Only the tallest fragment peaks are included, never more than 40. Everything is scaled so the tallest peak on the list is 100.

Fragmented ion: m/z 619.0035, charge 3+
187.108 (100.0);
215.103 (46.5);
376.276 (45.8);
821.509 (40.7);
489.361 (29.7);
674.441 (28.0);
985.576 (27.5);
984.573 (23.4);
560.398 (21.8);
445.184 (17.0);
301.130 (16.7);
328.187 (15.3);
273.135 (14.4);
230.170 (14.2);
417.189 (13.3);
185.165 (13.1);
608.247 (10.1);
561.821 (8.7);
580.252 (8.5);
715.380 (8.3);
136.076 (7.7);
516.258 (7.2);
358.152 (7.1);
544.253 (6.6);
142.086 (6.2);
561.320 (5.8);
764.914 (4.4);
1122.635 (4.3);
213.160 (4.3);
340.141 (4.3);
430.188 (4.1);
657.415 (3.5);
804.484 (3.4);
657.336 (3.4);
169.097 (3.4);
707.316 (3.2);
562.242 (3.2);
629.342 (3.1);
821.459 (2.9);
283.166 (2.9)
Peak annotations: {"136.08": "immonium Y", "185.17": "int VL-CO", "187.11": "a2+", "213.16": "int VL", "215.10": "b2+", "230.17": "intact tag", "273.14": "int YH-CO", "301.13": "int YH", "328.19": "b3+", "358.15": "int GYH", "376.28": "y1+", "445.18": "int SGYH", "489.36": "y2+", "560.40": "y3+", "561.32": "y7++", "562.24": "int HYFN", "657.42": "y4-NH3+", "674.44": "y4+", "804.48": "y5-NH3+", "821.51": "y5+", "984.57": "y6+", "985.58": "y6+ iso1"}
Best match: DVLVSGYHYFNALK[+229.1629]
Confidence: 99%
Molecular formula: C85[13C]4H132N19[15N]O23; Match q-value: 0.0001; Protein: Sulfotransferase 2A8 (Sult2a8, Q8BGL3); Protein's organism: Mus musculus; Order not fixed by the main ion series: D1-V2, V4-Y7

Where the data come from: Taxonomy: Mus musculus. Recorded for this sample: run type: fraction series; material: liver; genotype: Hlcs floxed; time: 24 h fasted; tmt mix: eGFP-injected control and iCre-injected Hlcs liver knockout; fraction: 7. Protein cleavage by trypsin. The instrument was Orbitrap Fusion Lumos, and the fragmentation method was HCD.